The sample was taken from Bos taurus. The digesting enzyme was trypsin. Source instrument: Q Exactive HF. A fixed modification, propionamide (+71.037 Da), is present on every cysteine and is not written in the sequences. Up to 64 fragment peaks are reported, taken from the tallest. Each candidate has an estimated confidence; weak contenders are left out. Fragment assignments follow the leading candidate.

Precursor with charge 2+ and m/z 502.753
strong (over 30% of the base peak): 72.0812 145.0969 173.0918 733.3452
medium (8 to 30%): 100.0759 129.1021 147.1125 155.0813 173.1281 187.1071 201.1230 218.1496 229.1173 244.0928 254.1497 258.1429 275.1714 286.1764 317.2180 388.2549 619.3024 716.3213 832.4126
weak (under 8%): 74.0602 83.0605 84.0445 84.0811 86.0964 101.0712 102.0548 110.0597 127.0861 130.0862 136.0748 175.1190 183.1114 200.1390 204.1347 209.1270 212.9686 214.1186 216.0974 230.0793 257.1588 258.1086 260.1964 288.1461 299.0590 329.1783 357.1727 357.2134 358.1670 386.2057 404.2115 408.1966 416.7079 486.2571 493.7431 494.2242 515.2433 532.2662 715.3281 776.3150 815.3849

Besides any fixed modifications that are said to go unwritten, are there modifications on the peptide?
Nope.

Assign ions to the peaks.
| m/z | ion |
|---|---|
| 72.08 | Imm-V |
| 733.35 | y6 |
| 173.09 | b2 |
| 145.10 | a2 |
| 147.11 | y1 |
| 201.12 | internal TV |
| 619.30 | y5 |
| 254.15 | b3-H2O |
| 832.41 | y7 |
| 129.10 | y1-H2O |
| 173.13 | internal TV-CO |
| 275.17 | y2 |
| 716.32 | y6-NH3 |
| 155.08 | b2-H2O |
| 258.14 | y2-NH3 |
| 130.09 | y1-NH3 |
| 84.08 | Imm-K-NH3 |
| 386.21 | b4 |
| 101.07 | Imm-Q |
| 214.12 | internal VN |
| 404.21 | y3 |
| 815.38 | y7-NH3 |
| 416.71 | y7^2+ |
| 183.11 | internal TV-H2O |
| 74.06 | Imm-T |
| 102.05 | Imm-E |
| 216.10 | internal SQ |
| 408.20 | y7-NH3^2+ |
| 257.16 | y2-H2O |
| 532.27 | y4 |
| 715.33 | y6-H2O |
| 493.74 | prec-H2O^2+ |
| 258.11 | internal QE |
| 84.04 | Imm-E-H2O |
| 515.24 | y4-NH3 |
| 358.17 | y6-H2O^2+ |

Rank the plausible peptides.
ATVNSQEQK (0.99)

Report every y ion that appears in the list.
y1, y2, y3, y4, y5, y6 and y7.